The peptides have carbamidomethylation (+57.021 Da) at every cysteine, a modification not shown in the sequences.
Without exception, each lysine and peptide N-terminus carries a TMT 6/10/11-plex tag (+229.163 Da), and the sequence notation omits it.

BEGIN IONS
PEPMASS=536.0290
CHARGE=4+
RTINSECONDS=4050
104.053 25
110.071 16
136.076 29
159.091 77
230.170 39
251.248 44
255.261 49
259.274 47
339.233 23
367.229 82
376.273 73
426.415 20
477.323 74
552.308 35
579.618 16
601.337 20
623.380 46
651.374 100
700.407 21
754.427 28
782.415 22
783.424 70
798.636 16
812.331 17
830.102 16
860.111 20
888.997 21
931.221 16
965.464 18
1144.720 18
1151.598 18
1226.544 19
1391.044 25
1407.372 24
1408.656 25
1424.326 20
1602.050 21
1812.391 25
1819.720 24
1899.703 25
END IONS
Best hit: HPHVSGEGNWGNYTK (prob. 90%)
Mods: only the fixed ones | Calculated mass: 2140.0856 Da | Explained intensity: 36% | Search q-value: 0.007 | Species: Mytilus galloprovincialis | Precursor neutral mass: 2140.087 Da
Matched peaks:
immonium H 110.071
immonium Y 136.076
immonium W 159.091
intact tag 230.170
a1 339.233
b1 367.229
y1 376.273
y2 477.323
b3 601.337
b4 700.407
y4 754.427

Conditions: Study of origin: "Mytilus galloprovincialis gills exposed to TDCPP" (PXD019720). Species of origin: Mytilus galloprovincialis. Sample conditions: run type: fraction series; material: gills; mixed conditions: control, solvent control (acetone) and TDCPP 10 µg/L at 7 and 28 days; extract: high pH reversed-phase peptide fraction; fraction: fraction 7. The proteins underwent trypsin digestion. Instrument: LTQ Orbitrap Elite.